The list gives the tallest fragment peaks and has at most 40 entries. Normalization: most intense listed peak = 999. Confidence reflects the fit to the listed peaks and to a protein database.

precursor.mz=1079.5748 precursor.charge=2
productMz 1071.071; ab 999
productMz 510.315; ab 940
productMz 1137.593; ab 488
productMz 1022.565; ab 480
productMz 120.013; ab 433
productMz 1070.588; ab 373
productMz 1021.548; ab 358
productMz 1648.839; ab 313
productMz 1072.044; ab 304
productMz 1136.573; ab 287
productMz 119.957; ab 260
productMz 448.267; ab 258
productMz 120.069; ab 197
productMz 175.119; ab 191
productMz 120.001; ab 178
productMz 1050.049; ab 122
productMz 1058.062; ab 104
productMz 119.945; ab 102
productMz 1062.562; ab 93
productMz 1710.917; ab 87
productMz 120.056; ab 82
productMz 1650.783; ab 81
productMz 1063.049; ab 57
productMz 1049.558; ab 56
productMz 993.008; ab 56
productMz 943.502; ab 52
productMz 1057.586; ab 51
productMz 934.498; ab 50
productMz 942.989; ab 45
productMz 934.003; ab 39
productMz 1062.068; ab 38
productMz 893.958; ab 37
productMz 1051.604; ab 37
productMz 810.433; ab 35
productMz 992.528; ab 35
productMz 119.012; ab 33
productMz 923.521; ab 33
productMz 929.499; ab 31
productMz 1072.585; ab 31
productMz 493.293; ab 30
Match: KYRPLTFDDVLGQDHVVR
Assignment confidence: 99%
Molecular formula: C97H152N28O28
Calculated mass: 2157.1331 Da
Mass error: +0.9 ppm
Bond coverage: 9 of 17
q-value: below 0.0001
Protein match: DNA polymerase III subunit gamma/tau (dnaX, B2URG8)
Position in protein: 9-26
Species: Akkermansia muciniphila
Order not fixed by the main ion series: K1-Y2, P4-D8, G12-D14, H15-V16
Fragment assignments:
ion	m/z
y1	175.119
b3	448.267
y4-17	493.293
y4	510.315
y7	810.433
y8	923.521
y16^2	934.003
y16^2 13C	934.498
b16^2	942.989
b17^2	992.528
b8	1021.548
y9	1022.565
parent-18^2	1070.588
parent-17^2	1071.071
b9	1136.573
y10	1137.593
b14	1648.839

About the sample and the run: Sample source (organism): Akkermansia muciniphila ATCC BAA-835. Experimental condition: strain: MucT (ATCC BAA-835); material: cells; medium: basal medium; treatment: vehicle control; time: 12 h. The protease used was trypsin. How were the spectra acquired? On Orbitrap Exploris 480, using HCD.